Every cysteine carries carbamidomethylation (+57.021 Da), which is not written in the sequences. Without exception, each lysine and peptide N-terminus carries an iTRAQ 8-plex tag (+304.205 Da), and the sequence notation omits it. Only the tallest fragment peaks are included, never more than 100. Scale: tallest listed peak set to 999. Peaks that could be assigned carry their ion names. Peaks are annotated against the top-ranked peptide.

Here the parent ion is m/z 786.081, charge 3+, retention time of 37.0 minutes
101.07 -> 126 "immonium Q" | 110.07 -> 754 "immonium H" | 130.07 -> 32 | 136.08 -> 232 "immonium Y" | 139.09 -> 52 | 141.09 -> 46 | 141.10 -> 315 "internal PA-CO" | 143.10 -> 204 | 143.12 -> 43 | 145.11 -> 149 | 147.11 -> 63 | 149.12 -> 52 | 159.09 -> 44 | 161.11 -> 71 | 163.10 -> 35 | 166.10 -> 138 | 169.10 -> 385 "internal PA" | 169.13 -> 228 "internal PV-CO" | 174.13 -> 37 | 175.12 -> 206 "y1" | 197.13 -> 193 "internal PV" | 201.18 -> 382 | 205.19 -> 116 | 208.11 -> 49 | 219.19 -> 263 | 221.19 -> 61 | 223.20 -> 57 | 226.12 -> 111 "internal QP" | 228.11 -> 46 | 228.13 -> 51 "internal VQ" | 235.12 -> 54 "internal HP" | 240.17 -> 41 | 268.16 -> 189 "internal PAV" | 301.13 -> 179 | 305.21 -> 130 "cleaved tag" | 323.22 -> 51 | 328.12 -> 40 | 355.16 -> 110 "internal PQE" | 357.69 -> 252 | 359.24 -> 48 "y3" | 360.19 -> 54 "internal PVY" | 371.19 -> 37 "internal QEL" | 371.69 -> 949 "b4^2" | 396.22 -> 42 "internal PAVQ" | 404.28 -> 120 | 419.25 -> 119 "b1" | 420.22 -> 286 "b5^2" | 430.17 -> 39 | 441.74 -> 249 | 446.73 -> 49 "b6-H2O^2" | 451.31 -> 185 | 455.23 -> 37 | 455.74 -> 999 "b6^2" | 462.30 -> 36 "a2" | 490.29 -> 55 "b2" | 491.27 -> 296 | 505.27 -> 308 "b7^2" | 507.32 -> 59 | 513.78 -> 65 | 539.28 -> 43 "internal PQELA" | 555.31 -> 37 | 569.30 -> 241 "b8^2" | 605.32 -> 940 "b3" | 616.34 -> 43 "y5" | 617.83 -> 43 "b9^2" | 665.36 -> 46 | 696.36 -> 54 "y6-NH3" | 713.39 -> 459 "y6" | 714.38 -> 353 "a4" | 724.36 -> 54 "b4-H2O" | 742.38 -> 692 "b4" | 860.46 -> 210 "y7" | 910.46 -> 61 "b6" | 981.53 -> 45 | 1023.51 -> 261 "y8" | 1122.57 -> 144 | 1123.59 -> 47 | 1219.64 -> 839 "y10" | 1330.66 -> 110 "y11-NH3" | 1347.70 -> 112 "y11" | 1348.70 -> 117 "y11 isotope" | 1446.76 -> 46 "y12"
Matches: {"NADHPAVQPVYFPQELAR": "confident"}
Mods: only the fixed ones | Monoisotopic mass: 2355.2278 Da | Explained intensity: 74% | Backbone bonds with an ion: 15 of 17 | Species: Ctenopharyngodon idella | Measured neutral mass: 2355.221 Da

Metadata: Proteolytic enzyme: trypsin. Measured on Q Exactive.